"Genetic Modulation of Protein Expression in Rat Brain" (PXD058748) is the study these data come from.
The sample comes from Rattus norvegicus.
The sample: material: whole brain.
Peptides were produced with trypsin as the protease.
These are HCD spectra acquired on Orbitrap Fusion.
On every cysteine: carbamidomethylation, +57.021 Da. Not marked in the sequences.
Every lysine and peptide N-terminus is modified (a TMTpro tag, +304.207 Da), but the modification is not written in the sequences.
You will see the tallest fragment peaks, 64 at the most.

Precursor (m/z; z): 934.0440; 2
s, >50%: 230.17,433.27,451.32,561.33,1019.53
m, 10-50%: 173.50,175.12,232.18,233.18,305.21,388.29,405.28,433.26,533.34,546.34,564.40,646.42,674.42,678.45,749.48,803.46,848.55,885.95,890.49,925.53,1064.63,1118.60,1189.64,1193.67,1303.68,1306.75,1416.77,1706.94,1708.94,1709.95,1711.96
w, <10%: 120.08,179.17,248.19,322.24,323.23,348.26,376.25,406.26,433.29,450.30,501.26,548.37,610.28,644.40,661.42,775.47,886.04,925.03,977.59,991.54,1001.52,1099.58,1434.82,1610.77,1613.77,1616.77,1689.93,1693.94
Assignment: QQIESEVANLK
Certainty: very high, 99%
Modifications: only the fixed ones
Elemental formula: C69[13C]14H141N17[15N]4O26
Monoisotopic mass: 1866.0708 Da
Share of listed intensity explained: 67%
Backbone bonds with an ion: 10 of 10
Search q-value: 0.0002
Protein: COP9 signalosome subunit 7A (Cops7a, G3V8Z9)
Position in protein: 226-236
Species: Rattus norvegicus
Peaks accounted for: 451.32 y1, 433.27 b1, 561.33 b2, 1019.53 b6, 803.46 b4, 305.21 cleaved tag, 749.48 y4, 1118.60 b7, 674.42 b3, 564.40 y2, 678.45 y3, 1193.67 y8, 1303.68 b9, 1064.63 y7, 1189.64 b8, 890.49 b5, 925.53 precursor-NH3^2, 848.55 y5, 646.42 a3, 405.28 a1, 533.34 a2, 1416.77 b10, 1306.75 y9, 925.03 precursor-H2O^2, 991.54 a6, 661.42 y3-NH3, 1001.52 b6-H2O, 977.59 y6, 1434.82 y10, 775.47 a4